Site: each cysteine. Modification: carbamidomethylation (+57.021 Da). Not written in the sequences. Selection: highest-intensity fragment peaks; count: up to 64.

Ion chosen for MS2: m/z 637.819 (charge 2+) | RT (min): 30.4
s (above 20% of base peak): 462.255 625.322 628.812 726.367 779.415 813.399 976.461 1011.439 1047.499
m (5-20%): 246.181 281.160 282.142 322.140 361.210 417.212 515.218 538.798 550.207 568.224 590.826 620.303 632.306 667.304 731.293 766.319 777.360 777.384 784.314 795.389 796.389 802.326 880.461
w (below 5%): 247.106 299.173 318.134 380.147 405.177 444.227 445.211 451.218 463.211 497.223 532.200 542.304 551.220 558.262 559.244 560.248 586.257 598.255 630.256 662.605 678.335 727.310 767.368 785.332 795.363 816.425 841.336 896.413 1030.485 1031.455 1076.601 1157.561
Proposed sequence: QVAYSTYTDVK
ID confidence: 0.99
Modified residues: none; Formula: C57H87N13O20; Observed mass: 1273.623 Da; Stretches of unproven order: Q1-V2, V10-K11
Peak labels: 246.181: y2 | 281.160: b3-H2O | 282.142: b3-NH3 | 299.173: b3 | 322.140: int(AYS) | 361.210: y3 | 380.147: int(YTD) | 444.227: b4-H2O | 445.211: b4-NH3 | 462.255: y4 | 625.322: y5 | 628.812: p-H2O(2+) | 632.306: b6-H2O | 726.367: y6 | 795.363: b7-H2O | 795.389: y7-H2O | 813.399: y7 | 896.413: b8-H2O | 976.461: y8 | 1011.439: b9-H2O | 1030.485: y9-NH3 | 1047.499: y9

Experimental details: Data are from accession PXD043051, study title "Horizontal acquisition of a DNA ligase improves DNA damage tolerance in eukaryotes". The specimen is from Adineta vaga. Experimental condition: material: whole animal soluble protein extract. Digestion: trypsin. Instrument = timsTOF Pro.